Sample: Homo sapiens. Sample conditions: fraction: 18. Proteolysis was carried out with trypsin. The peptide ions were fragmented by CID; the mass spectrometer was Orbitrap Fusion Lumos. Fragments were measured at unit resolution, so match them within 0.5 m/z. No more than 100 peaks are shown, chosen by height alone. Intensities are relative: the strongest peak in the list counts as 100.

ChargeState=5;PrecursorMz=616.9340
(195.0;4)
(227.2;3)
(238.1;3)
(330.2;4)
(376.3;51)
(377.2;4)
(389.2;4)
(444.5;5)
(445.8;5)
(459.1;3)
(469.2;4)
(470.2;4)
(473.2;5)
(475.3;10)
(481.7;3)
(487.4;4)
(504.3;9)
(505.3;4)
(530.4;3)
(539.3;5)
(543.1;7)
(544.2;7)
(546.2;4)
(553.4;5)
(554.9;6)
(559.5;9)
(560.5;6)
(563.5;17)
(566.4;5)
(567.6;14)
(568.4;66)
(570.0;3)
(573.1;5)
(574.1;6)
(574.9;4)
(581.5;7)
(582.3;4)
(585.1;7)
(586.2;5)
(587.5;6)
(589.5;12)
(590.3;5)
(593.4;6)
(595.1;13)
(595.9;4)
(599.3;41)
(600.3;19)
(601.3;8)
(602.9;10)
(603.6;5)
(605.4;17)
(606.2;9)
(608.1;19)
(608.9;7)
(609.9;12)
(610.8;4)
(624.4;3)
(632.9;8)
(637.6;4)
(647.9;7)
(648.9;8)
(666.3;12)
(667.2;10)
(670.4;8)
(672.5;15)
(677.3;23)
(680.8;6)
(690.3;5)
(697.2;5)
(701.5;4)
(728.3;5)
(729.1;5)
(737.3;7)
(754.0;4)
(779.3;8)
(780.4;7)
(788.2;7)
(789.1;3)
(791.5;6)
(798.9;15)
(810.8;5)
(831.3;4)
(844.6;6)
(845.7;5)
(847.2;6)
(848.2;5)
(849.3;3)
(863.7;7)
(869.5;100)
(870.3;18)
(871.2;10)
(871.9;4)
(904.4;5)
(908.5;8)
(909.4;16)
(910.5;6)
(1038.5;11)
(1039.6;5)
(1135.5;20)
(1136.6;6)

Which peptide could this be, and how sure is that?
(tmt)-K(tmt)ELEEMIENLEPHIDDPDVK(tmt), 98%

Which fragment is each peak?
* 376.3 = y1
* 377.2 = y1 13C
* 475.3 = y2
* 559.5 = a1
* 587.5 = b1
* 609.9 = b6++
* 632.9 = y9++
* 666.3 = b7++
* 798.9 = b16+++
* 869.5 = b18+++
* 909.4 = b11++

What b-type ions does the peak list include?
b1, b6, b7, b11, b16 and b18.